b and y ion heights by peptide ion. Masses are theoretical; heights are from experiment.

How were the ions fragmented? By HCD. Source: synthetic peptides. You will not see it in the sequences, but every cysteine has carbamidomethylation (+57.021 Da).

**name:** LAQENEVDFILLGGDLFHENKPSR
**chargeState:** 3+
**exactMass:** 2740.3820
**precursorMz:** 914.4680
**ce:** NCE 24
MZ           height       assignment
======================================
185.128      301          b2
313.187      396          b3
359.204      111          y3
434.225      32           y7++
442.230      270          b4
556.273      95           b5
564.301      79           y9++
601.342      48           y5
621.815      16           y10++
650.326      63           y11++
678.836      444          y12++
685.315      159          b6
730.384      32           y6
735.378      285          y13++
784.384      95           b7
791.920      476          y14++
848.462      270          y15++
867.443      63           y7
899.411      48           b8
921.997      349          y16++
979.510      999          y17++
1014.512     32           y8
1029.044     983          y18++
1046.479     32           b9
1093.566     396          y19++
1127.596     32           y9
1150.587     824          y20++
1159.563     32           b10
1215.108     824          y21++
1272.647     32           b11
1279.138     238          y22++
1299.644     32           y11
1314.656     79           y23++
1356.666     79           y12
1469.750     32           y13
1582.834     16           y14

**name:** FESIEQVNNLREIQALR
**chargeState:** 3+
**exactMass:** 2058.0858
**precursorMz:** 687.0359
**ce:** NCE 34
MZ           height       assignment
======================================
175.119      130          y1
277.118      320          b2
288.203      10           y2
359.240      20           y3
364.150      120          b3
443.267      20           y7++
487.299      30           y4
499.809      20           y8++
556.830      40           y9++
600.383      50           y5
613.852      120          y10++
663.386      150          y11++
727.415      310          y12++
729.425      40           y6
791.937      649          y13++
848.479      200          y14++
891.995      999          y15++
956.516      150          y16++

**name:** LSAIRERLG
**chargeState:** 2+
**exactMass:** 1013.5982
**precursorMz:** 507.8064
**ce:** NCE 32
MZ           height       assignment
======================================
189.123      88           y2
201.123      403          b2
272.160      123          b3
315.688      35           y5++
345.224      263          y3
372.230      88           y6++
407.748      210          y7++
413.748      999          b7++
451.264      280          y8++
470.290      158          b8++
474.267      280          y4
541.346      105          b5
670.388      193          b6
814.489      53           y7
901.521      53           y8

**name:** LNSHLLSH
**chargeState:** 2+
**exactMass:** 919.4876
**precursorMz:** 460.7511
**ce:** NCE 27
MZ           height       assignment
======================================
156.077      999          y1
228.134      110          b2
243.109      160          y2
303.672      60           y5++
315.166      30           b3
347.188      210          y6++
356.193      100          y3
404.209      340          y7++
469.277      150          y4
565.309      110          b5
606.336      130          y5
678.393      60           b6
693.368      290          y6
765.425      100          b7
807.411      120          y7

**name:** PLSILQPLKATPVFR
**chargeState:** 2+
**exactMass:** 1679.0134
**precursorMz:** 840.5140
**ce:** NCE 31
MZ           height       assignment
======================================
175.119      90           y1
211.144      150          b2
298.176      360          b3
322.187      20           y2
411.260      290          b4
514.816      50           y9++
518.309      90           y4
524.344      180          b5
578.846      10           y10++
619.356      60           y5
635.388      80           y11++
652.403      200          b6
690.393      130          y6
691.930      50           y12++
735.446      170          y13++
749.456      10           b7
791.988      40           y14++
818.488      100          y7
931.572      40           y8
1028.625     999          y9
1061.672     20           b10
1156.684     280          y10
1162.719     20           b11
1269.768     180          y11
1382.852     20           y12
1469.884     40           y13